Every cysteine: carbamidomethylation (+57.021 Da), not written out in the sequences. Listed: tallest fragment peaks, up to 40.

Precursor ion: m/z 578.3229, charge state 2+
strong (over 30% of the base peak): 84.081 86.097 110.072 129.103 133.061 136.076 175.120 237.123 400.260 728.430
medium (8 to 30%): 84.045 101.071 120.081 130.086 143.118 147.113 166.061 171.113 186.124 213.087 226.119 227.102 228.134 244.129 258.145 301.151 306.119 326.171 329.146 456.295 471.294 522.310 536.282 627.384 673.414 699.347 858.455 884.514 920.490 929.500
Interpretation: N(deam)GVGVTGVAPGVK
Confidence: near certain
Chemical formula: C50H86N14O17
Calculated mass: 1154.6295 Da
Explained intensity: 39%
Backbone bonds with an ion: 7 of 12
Protein match: S8 family serine peptidase (OGH68_07940, A0ABY6I347)
Location: 238-250
Neutral mass: 1154.631 Da
Residues whose order the peaks leave open: N1-V3, G7-V8, P10-V12
Peaks accounted for: 147.113 [y1], 400.260 [y4], 471.294 [y5], 627.384 [y7], 728.430 [y8], 884.514 [y10], 329.146 [b4], 129.103 [y1-H2O], 130.086 [y1-NH3], 244.129 [a3], 301.151 [a4], 226.119 [int. APG], 228.134 [int. GVA], 258.145 [int. GVT], 84.081 [imm. K-NH3]

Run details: The sample originates from Streptomyces peucetius subsp. caesius. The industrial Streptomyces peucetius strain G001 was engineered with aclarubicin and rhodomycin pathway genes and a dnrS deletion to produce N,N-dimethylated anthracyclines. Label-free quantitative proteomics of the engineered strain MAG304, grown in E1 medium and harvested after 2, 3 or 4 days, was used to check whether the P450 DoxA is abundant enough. Cleaved with trypsin. The measurements used Q Exactive HF as the mass spectrometer and HCD for fragmentation.